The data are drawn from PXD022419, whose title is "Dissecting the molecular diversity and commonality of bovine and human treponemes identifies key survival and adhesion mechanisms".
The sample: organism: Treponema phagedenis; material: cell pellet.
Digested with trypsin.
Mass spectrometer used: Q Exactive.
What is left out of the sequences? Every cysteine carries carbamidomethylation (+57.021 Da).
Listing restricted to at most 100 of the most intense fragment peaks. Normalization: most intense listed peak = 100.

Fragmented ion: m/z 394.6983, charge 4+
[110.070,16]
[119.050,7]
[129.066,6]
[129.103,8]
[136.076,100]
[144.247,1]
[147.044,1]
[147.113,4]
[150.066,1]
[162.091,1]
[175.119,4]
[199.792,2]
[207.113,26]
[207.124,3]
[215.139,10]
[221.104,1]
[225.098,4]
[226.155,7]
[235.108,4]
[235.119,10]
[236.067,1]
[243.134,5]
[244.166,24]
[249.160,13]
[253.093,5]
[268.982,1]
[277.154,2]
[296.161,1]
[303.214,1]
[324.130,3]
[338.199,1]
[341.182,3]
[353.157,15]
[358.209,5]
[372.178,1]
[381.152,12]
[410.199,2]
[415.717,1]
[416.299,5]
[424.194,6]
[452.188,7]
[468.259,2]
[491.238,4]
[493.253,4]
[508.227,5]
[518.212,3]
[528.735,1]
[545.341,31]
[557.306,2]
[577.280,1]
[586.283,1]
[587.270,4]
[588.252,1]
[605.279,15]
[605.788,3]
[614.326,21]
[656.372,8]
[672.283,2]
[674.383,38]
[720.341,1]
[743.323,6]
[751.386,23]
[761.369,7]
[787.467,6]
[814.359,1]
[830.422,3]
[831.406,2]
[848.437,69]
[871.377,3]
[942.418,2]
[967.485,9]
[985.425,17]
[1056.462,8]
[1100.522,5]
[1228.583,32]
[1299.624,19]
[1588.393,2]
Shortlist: {"IYAGADHPHGAQNPK": 0.99}
Precursor error: +3.2 ppm
Explained intensity: 67%
Bonds covered: 12 of 14
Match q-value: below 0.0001
Observed mass: 1574.764 Da
Fragment matches: immonium H (110.070); int(AG) (129.066); y1-H2O (129.103); immonium Y (136.076); y1 (147.113); int(YA-CO) (207.113); int(HP-CO) (207.124); int(DH-CO) (225.098); y2-H2O (226.155); int(YA) (235.108); int(HP) (235.119); y2 (244.166); a2 (249.160); int(DH) (253.093); b2 (277.154); int(ADH) (324.130); y3-NH3 (341.182); y3 (358.209); int(HPH) (372.178); int(GADH) (381.152); y12³⁺ (410.199); y4-H2O (468.259); int(PHGAQ) (491.238); y9²⁺ (493.253); y5 (557.306); y11-H2O²⁺ (577.280); y11²⁺ (586.283); int(PHGAQN) (605.279); y12-H2O²⁺ (605.788); y6 (614.326); y7 (751.386); y8-NH3 (831.406); y8 (848.437); y10 (1100.522); y12 (1228.583); y13 (1299.624)